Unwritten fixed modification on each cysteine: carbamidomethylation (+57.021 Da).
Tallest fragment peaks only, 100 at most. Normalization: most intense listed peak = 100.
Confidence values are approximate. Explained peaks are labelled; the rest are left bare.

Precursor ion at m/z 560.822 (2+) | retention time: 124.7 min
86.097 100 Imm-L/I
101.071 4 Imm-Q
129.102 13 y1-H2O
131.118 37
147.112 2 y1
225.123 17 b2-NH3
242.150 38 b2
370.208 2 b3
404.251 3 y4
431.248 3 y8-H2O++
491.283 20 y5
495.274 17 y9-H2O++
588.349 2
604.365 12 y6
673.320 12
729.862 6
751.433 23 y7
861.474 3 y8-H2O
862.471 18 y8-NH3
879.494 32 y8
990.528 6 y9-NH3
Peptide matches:
1) LQQFLSGSLK	very strong
Mods: none; Formula: C51H85N13O15; Theoretical neutral mass: 1119.6288 Da; Bond coverage: 6 of 9; Organism: Pseudomonas putida; Residues the ladder does not order: L1-Q2, G7-L9

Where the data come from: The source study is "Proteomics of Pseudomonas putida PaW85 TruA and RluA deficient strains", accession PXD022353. Taxonomy: Pseudomonas putida KT2440. Sample details: strain: PaW85 (KT2440 isogenic); material: whole cells; genotype: rluA deletion; medium: M9 glucose + casamino acids; time: mid-log phase. Peptides were generated by digestion with trypsin. Mass spectrometer: LTQ Orbitrap XL.